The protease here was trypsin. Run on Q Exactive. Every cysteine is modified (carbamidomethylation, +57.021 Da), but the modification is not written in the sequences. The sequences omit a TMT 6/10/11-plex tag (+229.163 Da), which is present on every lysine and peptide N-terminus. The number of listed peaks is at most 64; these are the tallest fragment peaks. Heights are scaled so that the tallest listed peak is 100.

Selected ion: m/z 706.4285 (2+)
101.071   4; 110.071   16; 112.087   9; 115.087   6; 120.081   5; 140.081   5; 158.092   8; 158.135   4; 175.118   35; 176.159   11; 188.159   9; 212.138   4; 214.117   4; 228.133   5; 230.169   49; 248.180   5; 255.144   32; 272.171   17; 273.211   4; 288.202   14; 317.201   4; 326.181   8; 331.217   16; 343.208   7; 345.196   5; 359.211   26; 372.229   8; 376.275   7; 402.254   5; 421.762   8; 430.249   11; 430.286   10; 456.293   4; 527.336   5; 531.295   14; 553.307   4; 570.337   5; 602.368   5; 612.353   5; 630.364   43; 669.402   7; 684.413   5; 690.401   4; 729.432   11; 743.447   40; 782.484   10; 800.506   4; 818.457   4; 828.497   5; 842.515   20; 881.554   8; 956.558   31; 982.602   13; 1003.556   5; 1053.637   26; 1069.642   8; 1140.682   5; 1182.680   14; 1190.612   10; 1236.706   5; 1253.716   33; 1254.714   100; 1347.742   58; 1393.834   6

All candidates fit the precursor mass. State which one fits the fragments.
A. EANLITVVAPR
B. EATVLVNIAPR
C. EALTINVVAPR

The answer is EATVLVNIAPR, option B.

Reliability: very high, 99%
Peak labels: 112.087 (immonium R-NH3), 158.092 (y1-NH3), 175.118 (y1), 214.117 (internal VN), 228.133 (internal NI), 230.169 (intact tag), 255.144 (y2-NH3), 272.171 (y2), 326.181 (y3-NH3), 331.217 (a1), 343.208 (y3), 359.211 (b1), 402.254 (a2), 430.249 (b2), 456.293 (y4), 531.295 (b3), 553.307 (y5-NH3), 570.337 (y5), 602.368 (a4), 612.353 (b4-H2O), 630.364 (b4), 669.402 (y6), 743.447 (b5), 782.484 (y7), 842.515 (b6), 881.554 (y8), 956.558 (b7), 982.602 (y9), 1053.637 (y10), 1069.642 (b8), 1140.682 (b9)